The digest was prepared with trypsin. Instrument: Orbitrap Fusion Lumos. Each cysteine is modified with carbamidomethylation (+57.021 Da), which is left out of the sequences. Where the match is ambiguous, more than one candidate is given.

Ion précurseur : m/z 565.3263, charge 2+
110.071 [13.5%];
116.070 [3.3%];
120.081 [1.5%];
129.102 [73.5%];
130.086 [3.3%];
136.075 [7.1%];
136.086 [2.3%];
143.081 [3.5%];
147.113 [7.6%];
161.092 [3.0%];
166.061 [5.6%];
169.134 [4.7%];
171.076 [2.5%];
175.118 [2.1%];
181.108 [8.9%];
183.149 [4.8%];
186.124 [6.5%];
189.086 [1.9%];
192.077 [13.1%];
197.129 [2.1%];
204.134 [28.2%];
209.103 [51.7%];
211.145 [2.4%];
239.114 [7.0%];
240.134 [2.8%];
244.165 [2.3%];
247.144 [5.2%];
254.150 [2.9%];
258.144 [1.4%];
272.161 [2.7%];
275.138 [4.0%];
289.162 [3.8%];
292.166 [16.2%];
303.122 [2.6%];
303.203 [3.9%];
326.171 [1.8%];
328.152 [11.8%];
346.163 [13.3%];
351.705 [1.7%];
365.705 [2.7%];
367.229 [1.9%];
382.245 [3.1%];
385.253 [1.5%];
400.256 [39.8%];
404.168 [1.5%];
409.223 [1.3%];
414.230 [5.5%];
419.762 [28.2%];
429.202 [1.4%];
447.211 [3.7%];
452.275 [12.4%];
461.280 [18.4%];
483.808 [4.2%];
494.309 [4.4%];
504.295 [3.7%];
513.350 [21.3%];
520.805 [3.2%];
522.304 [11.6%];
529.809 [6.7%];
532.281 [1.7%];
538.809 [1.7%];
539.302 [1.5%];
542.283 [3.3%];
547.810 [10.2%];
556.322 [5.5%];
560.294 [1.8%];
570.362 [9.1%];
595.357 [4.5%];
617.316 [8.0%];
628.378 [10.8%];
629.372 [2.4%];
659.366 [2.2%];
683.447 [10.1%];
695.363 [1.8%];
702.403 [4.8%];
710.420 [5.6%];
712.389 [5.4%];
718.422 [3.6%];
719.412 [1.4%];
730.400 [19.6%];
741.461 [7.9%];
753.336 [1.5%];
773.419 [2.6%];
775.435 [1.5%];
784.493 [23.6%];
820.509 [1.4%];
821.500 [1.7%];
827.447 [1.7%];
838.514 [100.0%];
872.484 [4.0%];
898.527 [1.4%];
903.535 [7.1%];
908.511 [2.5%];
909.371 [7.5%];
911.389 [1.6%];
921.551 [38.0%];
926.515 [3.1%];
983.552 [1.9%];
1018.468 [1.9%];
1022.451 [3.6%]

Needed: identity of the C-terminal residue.
Lysine, symbol K.

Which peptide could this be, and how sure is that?
AHHTLGLPVGK, probability 0.99

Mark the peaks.
ion	m/z
immonium H	110.071
y1-H2O	129.102
y1-NH3	130.086
y1	147.113
internal PV-CO	169.134
a2	181.108
internal LP-CO	183.149
y2-H2O	186.124
internal PV	197.129
y2	204.134
b2	209.103
internal LP	211.145
internal HT	239.114
internal PVG	254.150
internal TLG	272.161
y3	303.203
b3-H2O	328.152
b3	346.163
b7++	365.705
y4-H2O	382.245
y4	400.256
internal HTLG	409.223
b8++	414.230
b4-H2O	429.202
b4	447.211
y9-H2O++	452.275
y9++	461.280
y10-H2O++	520.805
y10++	529.809
b5-H2O	542.283
precursor-H2O++	556.322
b5	560.294
y6	570.362
b6	617.316
y7	683.447
a7	702.403
b7-H2O	712.389
b7	730.400
y8	784.493
b8	827.447
a9	898.527
y9-H2O	903.535
b9-H2O	908.511
y9	921.551
b9	926.515
b10	983.552

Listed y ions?
y1, y2, y3, y4, y6, y7, y8, y9 and y10.

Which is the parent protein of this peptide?
NADH-cytochrome b5 reductase 1 (CYB5R1, Q9UHQ9), residues 71 to 81.